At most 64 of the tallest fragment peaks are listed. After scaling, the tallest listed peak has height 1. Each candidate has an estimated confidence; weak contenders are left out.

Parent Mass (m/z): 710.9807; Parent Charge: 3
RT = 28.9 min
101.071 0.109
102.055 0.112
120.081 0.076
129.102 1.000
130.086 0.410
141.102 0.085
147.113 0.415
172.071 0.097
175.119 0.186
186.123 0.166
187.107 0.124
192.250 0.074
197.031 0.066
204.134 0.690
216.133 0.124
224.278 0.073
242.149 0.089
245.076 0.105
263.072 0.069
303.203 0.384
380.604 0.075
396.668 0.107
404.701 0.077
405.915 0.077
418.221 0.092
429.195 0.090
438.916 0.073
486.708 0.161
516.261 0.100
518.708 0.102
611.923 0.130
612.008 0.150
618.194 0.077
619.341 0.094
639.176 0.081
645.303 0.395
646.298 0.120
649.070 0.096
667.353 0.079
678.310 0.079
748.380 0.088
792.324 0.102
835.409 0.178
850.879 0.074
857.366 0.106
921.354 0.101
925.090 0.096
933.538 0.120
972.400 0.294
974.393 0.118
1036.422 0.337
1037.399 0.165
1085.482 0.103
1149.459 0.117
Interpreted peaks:
147.113,y1 +K
204.134,y2 +G
303.203,y3 +V
418.221,y4 +D
748.380,y7 +SKD
835.409,y8 +S
516.261,b4
645.303,b5 +E
792.324,b6 +M[+15.9949]
396.668,b6++
1036.422,b8 +ED
518.708,b8++
857.366,b14++
129.102,y1-H2O
130.086,y1-NH3
186.123,y2-H2O
187.107,y2-NH3
972.400,b8-CH4SO
1085.482,b9-CH4SO
216.133,int(SK)
245.076,int(ED)
101.071,immonium Q
102.055,immonium E
120.081,immonium F
Top hit: [-17.0265]-QFRTEM[+15.9949]EDLM[+15.9949]SSKDDVGK
Est. probability: 99%
Modified residues: cyclisation to pyroglutamate on the N-terminus, oxidation on M6 and oxidation on M10
Formula: C87H139N23O35S2
Calculated mass: 2129.9245 Da
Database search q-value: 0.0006
Protein's organism: Mus musculus
Precursor neutral mass: 2129.920 Da

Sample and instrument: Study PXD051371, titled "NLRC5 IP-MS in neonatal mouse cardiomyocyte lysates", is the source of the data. Organism: Mus musculus. The digesting enzyme was trypsin. Mass spectrometer: Q Exactive HF. Fragmentation method: HCD.